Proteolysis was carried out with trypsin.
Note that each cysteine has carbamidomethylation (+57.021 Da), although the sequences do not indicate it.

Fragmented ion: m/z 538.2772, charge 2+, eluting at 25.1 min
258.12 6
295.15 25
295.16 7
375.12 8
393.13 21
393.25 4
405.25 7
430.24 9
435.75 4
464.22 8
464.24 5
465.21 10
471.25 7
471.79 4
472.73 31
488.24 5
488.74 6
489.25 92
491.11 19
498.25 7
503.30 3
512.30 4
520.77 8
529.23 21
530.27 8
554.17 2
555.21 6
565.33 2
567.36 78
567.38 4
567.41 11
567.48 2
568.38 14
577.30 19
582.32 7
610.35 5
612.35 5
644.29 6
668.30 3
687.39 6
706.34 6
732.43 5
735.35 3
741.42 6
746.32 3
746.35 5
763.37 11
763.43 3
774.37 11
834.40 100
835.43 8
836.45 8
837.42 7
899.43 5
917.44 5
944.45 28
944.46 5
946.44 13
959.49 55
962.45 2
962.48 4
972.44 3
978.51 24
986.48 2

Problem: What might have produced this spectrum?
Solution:
#1 IQAGEIGEMK (near certain, 99%)

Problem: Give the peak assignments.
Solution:
464.22  y4
472.73  y9-18(2+)
577.30  y5
706.34  y6
746.35  y7-17
763.37  y7
834.40  y8
944.45  y9-18
962.45  y9

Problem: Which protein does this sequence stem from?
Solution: Y-box-binding protein 3 (YBX3, P16989), residues 259 to 268.

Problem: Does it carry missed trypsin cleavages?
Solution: No.